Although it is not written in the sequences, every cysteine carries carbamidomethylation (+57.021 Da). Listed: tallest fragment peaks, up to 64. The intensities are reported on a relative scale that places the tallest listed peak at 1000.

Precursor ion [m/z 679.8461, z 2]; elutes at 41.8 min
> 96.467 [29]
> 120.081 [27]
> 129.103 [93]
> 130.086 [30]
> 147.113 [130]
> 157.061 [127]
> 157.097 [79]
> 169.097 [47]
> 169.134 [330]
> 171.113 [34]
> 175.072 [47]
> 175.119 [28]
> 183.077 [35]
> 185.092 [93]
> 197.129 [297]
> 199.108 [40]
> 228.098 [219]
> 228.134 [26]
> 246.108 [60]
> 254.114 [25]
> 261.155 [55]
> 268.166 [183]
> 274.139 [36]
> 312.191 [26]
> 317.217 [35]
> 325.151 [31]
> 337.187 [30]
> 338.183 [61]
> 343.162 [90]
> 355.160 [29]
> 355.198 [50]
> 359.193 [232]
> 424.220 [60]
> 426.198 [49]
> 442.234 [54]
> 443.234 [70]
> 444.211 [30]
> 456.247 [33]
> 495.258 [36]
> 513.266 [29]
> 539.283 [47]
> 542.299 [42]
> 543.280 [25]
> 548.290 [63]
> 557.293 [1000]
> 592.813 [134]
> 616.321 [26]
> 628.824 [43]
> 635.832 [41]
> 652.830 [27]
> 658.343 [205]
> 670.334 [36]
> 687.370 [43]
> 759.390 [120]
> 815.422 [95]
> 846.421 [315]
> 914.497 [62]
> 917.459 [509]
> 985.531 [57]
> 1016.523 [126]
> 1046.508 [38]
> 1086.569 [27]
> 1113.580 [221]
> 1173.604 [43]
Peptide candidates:
1. SSAPVASTPEDAVK (confident, 99%)
PTMs: none
Calculated mass: 1357.6725 Da
Mass error: +3.8 ppm
Matched intensity: 79%
Cleavages seen: 9 of 13
Protein: glucuronosyltransferase (WBGene00095318, A0A2A6C3F5)
Measured neutral mass: 1357.678 Da
Order not shown by the fragments: P9-D11, A12-V13
Peak labels:
y1+ 147.113
y3+ 317.217
y6+ 658.343
y7+ 759.390
y8+ 846.421
y9+ 917.459
y10+ 1016.523
y11+ 1113.580
y11++ 557.293
y12++ 592.813
b2+ 175.072
b3+ 246.108
b4+ 343.162
b5+ 442.234
b6+ 513.266
y1-H2O+ 129.103
y1-NH3+ 130.086
y5-H2O+ 543.280
y11-H2O++ 548.290
b2-H2O+ 157.061
b3-H2O+ 228.098
b4-H2O+ 325.151
b5-H2O+ 424.220
b6-H2O+ 495.258
internal-AP 169.097
internal-PV-CO 169.134
internal-VA 171.113
internal-PV 197.129
internal-TP 199.108
internal-APV 268.166
internal-SAPV 355.198
internal-VAST 359.193
internal-PVAST 456.247

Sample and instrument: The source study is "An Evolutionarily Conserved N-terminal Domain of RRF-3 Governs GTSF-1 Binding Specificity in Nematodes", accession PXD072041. The study's record names Caenorhabditis briggsae and Pristionchus pacificus. Experimental condition: material: whole animals (gravid adults); genotype: wild type; treatment: IgG control (rabbit IgG); time: adult; extract: immunoprecipitation. The proteins were cleaved with trypsin. The peptide ions were fragmented by HCD; the mass spectrometer was Q Exactive Plus.